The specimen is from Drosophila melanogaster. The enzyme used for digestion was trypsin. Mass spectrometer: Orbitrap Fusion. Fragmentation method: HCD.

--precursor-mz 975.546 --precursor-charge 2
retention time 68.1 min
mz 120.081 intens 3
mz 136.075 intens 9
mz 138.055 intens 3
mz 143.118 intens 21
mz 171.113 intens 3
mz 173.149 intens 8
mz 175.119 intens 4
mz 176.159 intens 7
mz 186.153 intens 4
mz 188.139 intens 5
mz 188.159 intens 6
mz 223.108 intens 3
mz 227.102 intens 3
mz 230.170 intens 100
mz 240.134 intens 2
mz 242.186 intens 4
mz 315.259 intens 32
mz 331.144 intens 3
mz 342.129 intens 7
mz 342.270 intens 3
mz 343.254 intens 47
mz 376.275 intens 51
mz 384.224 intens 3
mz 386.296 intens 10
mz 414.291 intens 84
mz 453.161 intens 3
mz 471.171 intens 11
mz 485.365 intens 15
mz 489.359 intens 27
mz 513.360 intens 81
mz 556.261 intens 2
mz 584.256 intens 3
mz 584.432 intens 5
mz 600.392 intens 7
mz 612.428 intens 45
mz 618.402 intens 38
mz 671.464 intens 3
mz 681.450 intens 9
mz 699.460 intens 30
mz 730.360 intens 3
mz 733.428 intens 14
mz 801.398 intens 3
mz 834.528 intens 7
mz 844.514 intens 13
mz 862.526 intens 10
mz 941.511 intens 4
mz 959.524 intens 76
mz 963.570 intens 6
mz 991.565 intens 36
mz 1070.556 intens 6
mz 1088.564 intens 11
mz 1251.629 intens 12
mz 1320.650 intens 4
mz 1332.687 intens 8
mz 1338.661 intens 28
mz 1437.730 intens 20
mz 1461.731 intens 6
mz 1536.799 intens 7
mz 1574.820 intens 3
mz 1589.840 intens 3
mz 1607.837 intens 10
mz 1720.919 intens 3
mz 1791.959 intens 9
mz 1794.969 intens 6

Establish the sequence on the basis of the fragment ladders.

The precursor ion (m/z 975.546, charge 2+) has a neutral mass of 1949.077 Da.

From the C-terminus, the y series, with water plus one proton (19.018) as its origin:
y1 376.275: +357.257 = K(+229.16)
y2 489.359: +113.084 = L/I
y3 618.402: +129.043 = E
y4 733.428: +115.026 = D
y6 959.524: +226.096 = tentatively E + P, order unknown
y7 1088.564: +129.040 = E
y8 1251.629: +163.065 = Y
y9 1338.661: +87.032 = S
y10 1437.730: +99.069 = V
y11 1536.799: +99.069 = V
y12 1607.837: +71.038 = A
End of the y ladder to MH+: 342.25 = L/I with the terminal +229.16

b fragments, read from the N-terminus, starting with one proton (1.007):
b1 343.254: +342.247 = L/I with the terminal +229.16
b2 414.291: +71.037 = A
b3 513.360: +99.069 = V
b4 612.428: +99.068 = V
b5 699.460: +87.032 = S
b6 862.526: +163.066 = Y
b7 991.565: +129.039 = E
b? 1332.687: +341.122 = a stretch that the mass alone does not identify
b? 1461.731: +129.044 = E
b? 1574.820: +113.089 = L/I
Step from the final b ion to the whole peptide (MH+ - H2O): 357.25 = K(+229.16)

These singly charged ions give only part of the sequence: (+229.16)-LAVVSYE[gap 226.096]DELK(+229.16). Read L as L or I.

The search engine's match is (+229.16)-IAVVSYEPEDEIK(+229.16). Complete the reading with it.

PE accounts for the 226.096 gap (calc. 226.095).
Total: 1949.076 Da calculated, 1949.077 Da from the precursor.

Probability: 99%
Peak annotations: 376.28 = y1; 489.36 = y2; 618.40 = y3; 733.43 = y4; 959.52 = y6; 1088.56 = y7; 1251.63 = y8; 1338.66 = y9; 1437.73 = y10; 1536.80 = y11; 1607.84 = y12; 343.25 = b1; 414.29 = b2; 513.36 = b3; 612.43 = b4; 699.46 = b5; 862.53 = b6; 991.57 = b7; 1332.69 = b10; 1461.73 = b11; 1574.82 = b12; 600.39 = y3-H2O; 941.51 = y6-H2O; 1070.56 = y7-H2O; 1320.65 = y9-H2O; 681.45 = b5-H2O; 844.51 = b6-H2O; 315.26 = a1; 386.30 = a2; 485.37 = a3; 584.43 = a4; 671.46 = a5; 834.53 = a6; 963.57 = a7; 143.12 = internal AV-CO; 171.11 = internal AV; 227.10 = internal EP; 342.13 = internal PED; 471.17 = internal EPED; 584.26 = internal PEDEI; 136.08 = imm Y; 230.17 = intact tag